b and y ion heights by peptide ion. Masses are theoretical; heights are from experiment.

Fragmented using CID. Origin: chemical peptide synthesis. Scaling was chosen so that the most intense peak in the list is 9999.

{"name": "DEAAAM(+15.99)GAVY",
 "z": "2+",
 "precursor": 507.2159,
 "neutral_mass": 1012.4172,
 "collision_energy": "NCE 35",
 "peaks": {"182.081": [6786, "y1"],"245.077": [353, "b2"],"281.150": [1886, "y2"],"316.114": [669, "b3"],"352.187": [284, "y3"],"387.151": [769, "b4"],"409.208": [2617, "y4"],"458.188": [2073, "b5"],"556.244": [1980, "y5"],"605.224": [2015, "b6"],"627.281": [997, "y6"],"662.245": [198, "b7"],"698.318": [352, "y7"],"733.282": [2381, "b8"],"769.355": [745, "y8"],"832.351": [9999, "b9"],"898.398": [56, "y9"]}}

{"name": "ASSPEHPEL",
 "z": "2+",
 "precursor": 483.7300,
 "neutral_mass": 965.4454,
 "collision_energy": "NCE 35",
 "peaks": {"159.076": [1186, "b2"],"246.108": [452, "b3"],"261.145": [40, "y2"],"343.161": [34, "b4"],"358.197": [1390, "y3"],"361.179": [1586, "y6²⁺"],"404.695": [9999, "y7²⁺"],"418.183": [596, "b8²⁺"],"448.211": [1064, "y8²⁺"],"472.204": [404, "b5"],"495.256": [391, "y4"],"609.263": [908, "b6"],"624.299": [291, "y5"],"706.315": [38, "b7"],"721.352": [7070, "y6"],"808.384": [5878, "y7"],"835.358": [481, "b8"],"895.416": [140, "y8"]}}

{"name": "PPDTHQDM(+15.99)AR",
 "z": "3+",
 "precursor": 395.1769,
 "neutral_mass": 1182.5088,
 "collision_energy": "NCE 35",
 "peaks": {"175.119": [445, "y1"],"195.113": [242, "b2"],"197.099": [61, "y3²⁺"],"246.156": [358, "y2"],"254.613": [103, "y4²⁺"],"274.627": [1089, "b5²⁺"],"310.140": [5327, "b3"],"318.642": [1396, "y5²⁺"],"338.656": [2387, "b6²⁺"],"387.172": [1595, "y6²⁺"],"411.187": [325, "b4"],"437.695": [6474, "y7²⁺"],"469.687": [377, "b8²⁺"],"495.209": [965, "y8²⁺"],"505.206": [365, "b9²⁺"],"543.735": [9999, "y9²⁺"],"548.246": [2027, "b5"],"636.277": [1559, "y5"],"676.305": [68, "b6"],"773.336": [134, "y6"],"791.332": [26, "b7"],"874.384": [81, "y7"],"989.411": [25, "y8"]}}

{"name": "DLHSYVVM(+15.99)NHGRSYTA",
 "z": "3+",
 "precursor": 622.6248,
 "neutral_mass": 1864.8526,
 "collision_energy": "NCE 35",
 "peaks": {"191.103": [105, "y2"],"227.108": [12, "b4²⁺"],"229.118": [60, "b2"],"299.153": [8, "y5²⁺"],"327.664": [4, "y6²⁺"],"354.166": [32, "y3"],"358.174": [29, "b6²⁺"],"366.177": [1581, "b3"],"396.193": [489, "y7²⁺"],"407.708": [81, "b7²⁺"],"441.198": [53, "y4"],"453.209": [736, "b4"],"453.215": [736, "y8²⁺"],"481.226": [143, "b8²⁺"],"526.733": [718, "y9²⁺"],"538.247": [165, "b9²⁺"],"576.267": [580, "y10²⁺"],"597.299": [377, "y5"],"606.777": [503, "b10²⁺"],"616.273": [95, "b5"],"625.801": [88, "y11²⁺"],"635.288": [23, "b11²⁺"],"654.321": [1757, "y6"],"707.333": [2865, "y12²⁺"],"713.338": [161, "b12²⁺"],"715.341": [655, "b6"],"750.849": [9999, "y13²⁺"],"756.854": [320, "b13²⁺"],"791.379": [553, "y7"],"814.409": [371, "b7"],"819.378": [2170, "y14²⁺"],"838.386": [416, "b14²⁺"],"875.920": [3, "y15²⁺"],"888.910": [124, "b15²⁺"],"905.422": [536, "y8"],"961.445": [113, "b8"],"1052.458": [172, "y9"],"1075.488": [106, "b9"],"1151.526": [70, "y10"],"1212.547": [3, "b10"],"1250.595": [11, "y11"],"1413.658": [13, "y12"],"1500.690": [2, "y13"],"1512.701": [2, "b13"]}}

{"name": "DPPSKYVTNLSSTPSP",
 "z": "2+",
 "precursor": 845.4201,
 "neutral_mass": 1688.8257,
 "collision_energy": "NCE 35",
 "peaks": {"300.155": [4191, "y3"],"310.140": [93, "b3"],"397.172": [127, "b4"],"401.203": [1041, "y4"],"444.727": [57, "b8²⁺"],"488.235": [367, "y5"],"501.748": [21, "b9²⁺"],"525.267": [214, "b5"],"558.290": [285, "b10²⁺"],"575.267": [1902, "y6"],"601.806": [182, "b11²⁺"],"645.322": [188, "b12²⁺"],"647.338": [70, "y12²⁺"],"688.330": [2120, "b6"],"688.351": [2120, "y7"],"690.854": [91, "y13²⁺"],"695.846": [808, "b13²⁺"],"739.380": [1658, "y14²⁺"],"744.372": [303, "b14²⁺"],"787.888": [8070, "b15²⁺"],"787.907": [8070, "y15²⁺"],"802.394": [1174, "y8"],"888.446": [1383, "b8"],"903.442": [2152, "y9"],"1002.489": [2168, "b9"],"1002.510": [2168, "y10"],"1115.573": [5234, "b10"],"1165.573": [465, "y11"],"1202.605": [2041, "b11"],"1289.637": [2130, "b12"],"1293.668": [78, "y12"],"1380.701": [130, "y13"],"1390.685": [9999, "b13"],"1477.753": [200, "y14"],"1487.738": [6, "b14"],"1574.770": [247, "b15"],"1574.806": [247, "y15"]}}

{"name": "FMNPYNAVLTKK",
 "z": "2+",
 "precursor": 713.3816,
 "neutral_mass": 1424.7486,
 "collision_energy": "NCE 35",
 "peaks": {"275.208": [373, "y2"],"279.116": [1605, "b2"],"330.226": [586, "y6²⁺"],"376.255": [947, "y3"],"387.248": [425, "y7²⁺"],"393.159": [1969, "b3"],"468.779": [415, "y8²⁺"],"489.340": [1455, "y4"],"490.212": [823, "b4"],"517.306": [2076, "y9²⁺"],"574.327": [9330, "y10²⁺"],"588.408": [1079, "y5"],"639.847": [2590, "y11²⁺"],"640.329": [3095, "b11²⁺"],"653.275": [740, "b5"],"659.445": [3679, "y6"],"767.318": [574, "b6"],"773.488": [1102, "y7"],"838.355": [534, "b7"],"936.551": [763, "y8"],"937.424": [1438, "b8"],"1033.604": [9999, "y9"],"1050.508": [319, "b9"],"1147.647": [2739, "y10"],"1151.555": [333, "b10"],"1278.688": [309, "y11"],"1279.650": [503, "b11"]}}

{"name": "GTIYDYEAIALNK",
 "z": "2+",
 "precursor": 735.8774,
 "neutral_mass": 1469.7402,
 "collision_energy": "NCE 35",
 "peaks": {"261.156": [1872, "y2"],"272.160": [341, "b3"],"315.203": [27, "y6²⁺"],"374.240": [2588, "y3"],"379.724": [11, "y7²⁺"],"435.224": [677, "b4"],"445.277": [9999, "y4"],"461.256": [37, "y8²⁺"],"518.769": [9, "y9²⁺"],"550.251": [1054, "b5"],"558.361": [2771, "y5"],"600.301": [609, "y10²⁺"],"629.398": [2951, "y6"],"656.843": [2859, "y11²⁺"],"707.367": [518, "y12²⁺"],"713.314": [1662, "b6"],"758.441": [2915, "y7"],"842.357": [1493, "b7"],"913.394": [1808, "b8"],"921.504": [3921, "y8"],"1026.478": [6567, "b9"],"1036.531": [5956, "y9"],"1097.515": [2829, "b10"],"1199.594": [6967, "y10"],"1210.599": [2776, "b11"],"1312.678": [386, "y11"],"1324.642": [889, "b12"]}}

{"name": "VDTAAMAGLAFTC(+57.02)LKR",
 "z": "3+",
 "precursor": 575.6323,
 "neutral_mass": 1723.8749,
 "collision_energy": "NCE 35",
 "peaks": {"175.119": [163, "y1"],"208.653": [8, "y3²⁺"],"215.103": [818, "b2"],"303.214": [55, "y2"],"316.150": [395, "b3"],"339.192": [102, "y5²⁺"],"387.187": [292, "b4"],"416.298": [69, "y3"],"448.245": [176, "y7²⁺"],"458.225": [232, "b5"],"504.787": [428, "y8²⁺"],"533.297": [1000, "y9²⁺"],"568.816": [748, "y10²⁺"],"589.265": [224, "b6"],"634.336": [3232, "y11²⁺"],"660.302": [464, "b7"],"669.855": [7377, "y12²⁺"],"677.376": [762, "y5"],"705.373": [3835, "y13²⁺"],"717.324": [90, "b8"],"755.897": [9999, "y14²⁺"],"775.889": [210, "b15²⁺"],"813.411": [2272, "y15²⁺"],"824.445": [96, "y6"],"830.408": [40, "b9"],"895.482": [35, "y7"],"901.445": [33, "b10"],"1008.566": [17, "y8"],"1048.513": [2, "b11"],"1065.587": [11, "y9"],"1136.625": [4, "y10"],"1149.561": [5, "b12"],"1267.665": [2, "y11"]}}